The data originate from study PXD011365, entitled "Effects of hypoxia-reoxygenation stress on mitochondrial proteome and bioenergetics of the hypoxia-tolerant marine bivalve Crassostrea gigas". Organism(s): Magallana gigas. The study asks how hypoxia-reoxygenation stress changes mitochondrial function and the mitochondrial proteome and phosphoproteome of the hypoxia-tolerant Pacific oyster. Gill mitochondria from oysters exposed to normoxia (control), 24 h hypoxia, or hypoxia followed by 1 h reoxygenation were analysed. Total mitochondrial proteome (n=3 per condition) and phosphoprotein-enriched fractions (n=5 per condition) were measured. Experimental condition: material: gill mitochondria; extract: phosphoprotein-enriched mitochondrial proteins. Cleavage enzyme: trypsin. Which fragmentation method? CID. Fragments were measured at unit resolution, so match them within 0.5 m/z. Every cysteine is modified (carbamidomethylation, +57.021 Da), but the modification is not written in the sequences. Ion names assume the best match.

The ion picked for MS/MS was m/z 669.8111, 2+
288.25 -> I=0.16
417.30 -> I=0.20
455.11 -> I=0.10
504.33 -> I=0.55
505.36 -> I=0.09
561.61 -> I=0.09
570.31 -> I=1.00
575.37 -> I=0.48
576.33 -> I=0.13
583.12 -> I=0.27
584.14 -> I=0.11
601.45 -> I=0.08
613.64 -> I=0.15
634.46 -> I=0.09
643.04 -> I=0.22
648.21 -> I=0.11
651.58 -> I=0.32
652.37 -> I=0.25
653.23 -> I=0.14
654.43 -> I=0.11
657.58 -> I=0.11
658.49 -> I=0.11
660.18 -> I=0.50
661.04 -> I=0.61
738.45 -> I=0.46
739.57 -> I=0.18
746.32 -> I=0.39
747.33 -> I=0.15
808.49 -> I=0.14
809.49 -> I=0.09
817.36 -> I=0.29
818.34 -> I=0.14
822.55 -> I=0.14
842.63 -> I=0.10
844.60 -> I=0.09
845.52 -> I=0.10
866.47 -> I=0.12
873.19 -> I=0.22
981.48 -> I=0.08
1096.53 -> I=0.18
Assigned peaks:
- y2+, 288.25
- y3+, 417.30
- y4+, 504.33
- y4+ iso1, 505.36
- y5+, 575.37
- y5+ iso1, 576.33
- prec-H2O++, 661.04
- y6+, 738.45
- y6+ iso1, 739.57
- b6-H2O+, 746.32
- b7-H2O+, 817.36
- y7+, 866.47
- y8+, 981.48
- y9+, 1096.53
Putative peptide: ELDDQYASELR, probability 0.99
PTMs: none; Formula: C56H87N15O23; Precursor neutral mass: 1337.608 Da; Residues the ladder does not order: E1-L2, L10-R11